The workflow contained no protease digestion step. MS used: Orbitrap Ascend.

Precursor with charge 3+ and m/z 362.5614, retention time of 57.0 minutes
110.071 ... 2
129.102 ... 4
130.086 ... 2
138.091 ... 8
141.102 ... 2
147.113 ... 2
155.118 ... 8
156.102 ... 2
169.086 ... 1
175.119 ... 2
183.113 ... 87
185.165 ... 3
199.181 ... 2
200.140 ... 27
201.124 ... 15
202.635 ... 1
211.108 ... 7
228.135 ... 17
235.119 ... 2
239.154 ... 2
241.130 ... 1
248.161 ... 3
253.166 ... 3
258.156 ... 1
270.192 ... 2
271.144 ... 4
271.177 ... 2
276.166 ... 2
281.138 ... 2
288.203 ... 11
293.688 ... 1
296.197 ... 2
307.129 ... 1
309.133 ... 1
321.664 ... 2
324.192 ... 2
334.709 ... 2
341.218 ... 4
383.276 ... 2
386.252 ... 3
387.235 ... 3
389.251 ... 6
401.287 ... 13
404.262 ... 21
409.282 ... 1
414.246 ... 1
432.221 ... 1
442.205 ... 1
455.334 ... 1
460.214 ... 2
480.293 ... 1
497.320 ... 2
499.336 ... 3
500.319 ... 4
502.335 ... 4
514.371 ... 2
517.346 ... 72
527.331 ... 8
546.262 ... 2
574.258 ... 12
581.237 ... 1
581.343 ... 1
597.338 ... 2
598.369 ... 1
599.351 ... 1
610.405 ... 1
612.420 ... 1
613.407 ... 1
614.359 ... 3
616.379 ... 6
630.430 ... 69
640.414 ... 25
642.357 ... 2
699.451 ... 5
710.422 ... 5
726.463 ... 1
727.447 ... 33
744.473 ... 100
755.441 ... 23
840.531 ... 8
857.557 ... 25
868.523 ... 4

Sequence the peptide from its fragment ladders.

Precursor m/z 362.5614, charge 3+, neutral mass 1084.662 Da.

y ions read from the C-terminal end; the starting point is water plus a proton (19.018):
y1 147.113: +128.095 = K
y2 248.161: +101.048 = T
y3 404.262: +156.101 = R
y4 517.346: +113.084 = L/I
y5 630.430: +113.084 = L/I
y6 744.473: +114.043 = N
y7 857.557: +113.084 = L/I
Subtract the last y ion from the whole peptide (MH+): 228.11 = maybe D + L/I, or E + V, or M + P; order not shown

From these steps alone: (228.11 Da)LNLLRTK. Each L may be isoleucine.

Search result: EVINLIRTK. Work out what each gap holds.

228.11 = EV (calculated 228.111)
The peptide's calculated mass is 1084.660 Da.

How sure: firm, 99%
Peaks accounted for: y1 +K = 147.113 | y2 +T = 248.161 | y3 +R = 404.262 | y3²⁺ = 202.635 | y4 +I = 517.346 | y5 +L = 630.430 | y6 +N = 744.473 | y7 +I = 857.557 | y1-H2O = 129.102 | y1-NH3 = 130.086 | y3-H2O = 386.252 | y3-NH3 = 387.235 | y4-H2O = 499.336 | y4-NH3 = 500.319 | y5-H2O = 612.420 | y5-NH3 = 613.407 | y6-H2O = 726.463 | y6-NH3 = 727.447 | y7-NH3 = 840.531 | b2-H2O = 211.108 | b3-H2O = 324.192 | a2 = 201.124 | int IN-CO = 200.140 | int IN = 228.135 | int RT = 258.156 | int IR = 270.192 | int INL = 341.218 | int LIR = 383.276 | int NLIR = 497.320